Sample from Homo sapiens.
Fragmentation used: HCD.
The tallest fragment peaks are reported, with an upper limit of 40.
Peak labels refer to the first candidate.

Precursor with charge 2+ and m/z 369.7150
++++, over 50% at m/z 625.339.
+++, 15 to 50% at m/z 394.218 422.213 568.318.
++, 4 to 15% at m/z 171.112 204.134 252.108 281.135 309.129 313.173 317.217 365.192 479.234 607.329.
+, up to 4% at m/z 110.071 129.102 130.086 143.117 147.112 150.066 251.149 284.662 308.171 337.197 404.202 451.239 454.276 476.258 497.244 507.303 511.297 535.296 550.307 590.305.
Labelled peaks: immonium H = 110.071; y(1)-H2O = 129.102; y(1)-NH3 = 130.086; a(2) = 143.117; y(1) = 147.112; b(2) = 171.112; y(2) = 204.134; int(HL) = 251.149; int(GGH) = 252.108; y(6)^2 = 284.662; int(GHL) = 308.171; int(GGGH) = 309.129; y(7)^2 = 313.173; y(3) = 317.217; int(GGHL) = 365.192; a(5) = 394.218; b(5)-H2O = 404.202; b(5) = 422.213; y(4) = 454.276; a(6) = 507.303; y(5) = 511.297; b(6) = 535.296; y(6) = 568.318; y(7) = 625.339
Candidates:
- IGGGHLGK	very strong, 99%
Molecular formula: C32H55N11O9
Matched intensity: 87%
Order not fixed by the main ion series: none